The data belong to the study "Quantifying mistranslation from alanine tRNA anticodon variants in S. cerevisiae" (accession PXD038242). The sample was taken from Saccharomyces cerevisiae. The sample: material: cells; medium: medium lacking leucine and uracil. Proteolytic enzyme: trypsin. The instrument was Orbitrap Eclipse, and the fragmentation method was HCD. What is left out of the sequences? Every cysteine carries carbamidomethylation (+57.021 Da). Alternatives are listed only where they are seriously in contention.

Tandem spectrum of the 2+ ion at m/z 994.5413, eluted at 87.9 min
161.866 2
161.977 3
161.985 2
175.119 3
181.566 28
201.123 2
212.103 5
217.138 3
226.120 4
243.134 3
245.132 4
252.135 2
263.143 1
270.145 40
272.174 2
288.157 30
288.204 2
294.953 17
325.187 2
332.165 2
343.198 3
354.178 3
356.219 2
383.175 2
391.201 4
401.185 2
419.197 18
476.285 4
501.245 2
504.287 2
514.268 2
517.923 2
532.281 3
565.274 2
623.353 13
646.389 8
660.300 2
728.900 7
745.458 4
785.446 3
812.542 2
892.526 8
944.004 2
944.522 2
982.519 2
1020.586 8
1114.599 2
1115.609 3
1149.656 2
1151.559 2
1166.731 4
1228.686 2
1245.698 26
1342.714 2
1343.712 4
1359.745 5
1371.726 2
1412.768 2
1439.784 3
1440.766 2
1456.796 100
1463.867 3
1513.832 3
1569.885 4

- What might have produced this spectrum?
  SSLMIPNPQQFVK[+42.0106]STLR
Certainty: 99%

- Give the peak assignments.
  y1 175.119; y2 288.204; y4 476.285; y5 646.389; y6 745.458; y7 892.526; y8 1020.586; y10 1245.698; y10++ 623.353; y11 1359.745; y12 1456.796; y12++ 728.900; y13 1569.885; y13++ 785.446; b3 288.157; b4 419.197; b5 532.281; y11-NH3 1342.714; b3-H2O 270.145; b4-H2O 401.185; b5-H2O 514.268; a4 391.201; a5 504.287; SL internal 201.123; PN internal 212.103; LM-CO internal 217.138; PQ internal 226.120; LM internal 245.132; IPN internal 325.187; SLM internal 332.165; PQQ internal 354.178; PQQF internal 501.245; PNPQQ internal 565.274

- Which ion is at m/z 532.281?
  mz=532.281; ion=b5; description=the first 5 residues (SSLMI), charge 1+